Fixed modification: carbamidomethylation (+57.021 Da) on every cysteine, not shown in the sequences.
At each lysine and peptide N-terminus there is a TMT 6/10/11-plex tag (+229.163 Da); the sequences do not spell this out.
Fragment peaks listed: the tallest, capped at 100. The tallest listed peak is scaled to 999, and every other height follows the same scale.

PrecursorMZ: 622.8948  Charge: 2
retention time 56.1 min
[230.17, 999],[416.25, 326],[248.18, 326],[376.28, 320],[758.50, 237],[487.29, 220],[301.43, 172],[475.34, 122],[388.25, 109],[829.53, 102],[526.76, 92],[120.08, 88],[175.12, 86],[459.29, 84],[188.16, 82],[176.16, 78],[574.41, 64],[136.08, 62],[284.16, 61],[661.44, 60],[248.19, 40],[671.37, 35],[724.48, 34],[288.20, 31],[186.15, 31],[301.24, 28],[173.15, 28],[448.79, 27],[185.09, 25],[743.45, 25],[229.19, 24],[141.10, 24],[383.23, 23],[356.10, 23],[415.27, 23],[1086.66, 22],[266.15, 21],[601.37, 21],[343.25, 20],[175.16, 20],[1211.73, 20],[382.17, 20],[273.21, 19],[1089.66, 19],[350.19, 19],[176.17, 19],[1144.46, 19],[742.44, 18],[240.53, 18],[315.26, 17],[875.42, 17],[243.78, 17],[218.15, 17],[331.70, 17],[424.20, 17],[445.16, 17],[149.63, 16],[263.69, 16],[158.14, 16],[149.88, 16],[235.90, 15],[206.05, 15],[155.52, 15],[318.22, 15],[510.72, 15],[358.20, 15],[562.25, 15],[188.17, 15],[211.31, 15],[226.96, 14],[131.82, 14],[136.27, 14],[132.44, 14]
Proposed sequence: WAPSVVK (prob. 0.99)
PTMs: only the fixed ones | Elemental formula: C54[13C]8H99N11[15N]2O13 | Precursor mass error: +4.5 ppm | Share of listed intensity explained: 59% | Observed mass: 1243.775 Da
Peak assignments: cleaved tag = 230.17, int PSV-H2O = 266.15, int PSV = 284.16, y1 = 376.28, int PSVV = 383.23, a1 = 388.25, y6²⁺ = 415.27, b1 = 416.25, a2 = 459.29, y2 = 475.34, b2 = 487.29, y3 = 574.41, y4 = 661.44, b4 = 671.37, y5 = 758.50, y6 = 829.53

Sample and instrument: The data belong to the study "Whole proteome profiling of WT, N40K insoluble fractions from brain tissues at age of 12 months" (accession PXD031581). The specimen is from Mus musculus. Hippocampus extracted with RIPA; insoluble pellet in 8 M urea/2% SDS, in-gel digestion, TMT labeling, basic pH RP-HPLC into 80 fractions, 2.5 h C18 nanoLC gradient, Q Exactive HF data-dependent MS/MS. Sample details: run type: fraction series; material: hippocampus; time: 12 months of age; extract: RIPA-insoluble fraction (8 M urea, 2% SDS); tmt mix: wild type and N40K transgenic; fraction: 29. The proteins underwent trypsin digestion. Mass spectrometer: Q Exactive HF. Fragmentation method: HCD.